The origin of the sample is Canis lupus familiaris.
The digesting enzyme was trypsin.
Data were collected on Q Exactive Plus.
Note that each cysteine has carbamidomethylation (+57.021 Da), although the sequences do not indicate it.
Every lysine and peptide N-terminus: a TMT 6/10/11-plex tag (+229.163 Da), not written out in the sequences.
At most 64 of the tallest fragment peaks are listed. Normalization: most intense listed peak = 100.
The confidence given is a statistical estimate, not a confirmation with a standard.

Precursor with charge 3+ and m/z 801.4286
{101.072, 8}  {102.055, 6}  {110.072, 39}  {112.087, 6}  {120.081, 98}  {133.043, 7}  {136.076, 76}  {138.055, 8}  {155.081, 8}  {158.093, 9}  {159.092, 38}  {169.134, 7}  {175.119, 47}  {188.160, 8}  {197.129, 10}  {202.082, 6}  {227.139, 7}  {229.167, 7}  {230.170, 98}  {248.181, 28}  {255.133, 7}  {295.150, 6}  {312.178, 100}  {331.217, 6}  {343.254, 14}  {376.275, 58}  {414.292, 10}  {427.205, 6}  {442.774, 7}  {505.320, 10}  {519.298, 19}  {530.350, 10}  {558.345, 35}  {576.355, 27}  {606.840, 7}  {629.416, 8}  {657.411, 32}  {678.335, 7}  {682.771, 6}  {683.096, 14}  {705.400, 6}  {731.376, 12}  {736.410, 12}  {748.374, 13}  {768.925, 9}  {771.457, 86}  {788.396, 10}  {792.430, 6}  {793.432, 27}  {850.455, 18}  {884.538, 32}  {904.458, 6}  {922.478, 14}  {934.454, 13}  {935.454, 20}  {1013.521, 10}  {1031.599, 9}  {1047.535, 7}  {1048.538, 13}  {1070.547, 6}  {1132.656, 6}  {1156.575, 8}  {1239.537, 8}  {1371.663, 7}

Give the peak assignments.
175.119	y1 +R
312.178	y2 +H
427.205	y3 +D
736.410	y6 +PVL
793.432	y7 +G
922.478	y8 +E
1156.575	y10 +SF
1371.663	y12 +TN
343.254	b1 +L
414.292	b2 +A
558.345	b4 +SG
657.411	b5 +V
771.457	b6 +N
884.538	b7 +L
1031.599	b8 +F
1132.656	b9 +T
158.093	y1-NH3
295.150	y2-NH3
904.458	y8-H2O
530.350	a4
629.416	a5
155.081	int(GP)
169.134	int(PV-CO)
197.129	int(PV)
202.082	int(NS)
102.055	imm E
110.072	imm H
112.087	imm R-NH3
120.081	imm F
230.170	whole tag

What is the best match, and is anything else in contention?
LASGVNLFTNSFEGPVLDHR, 99%

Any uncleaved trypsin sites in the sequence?
No, none.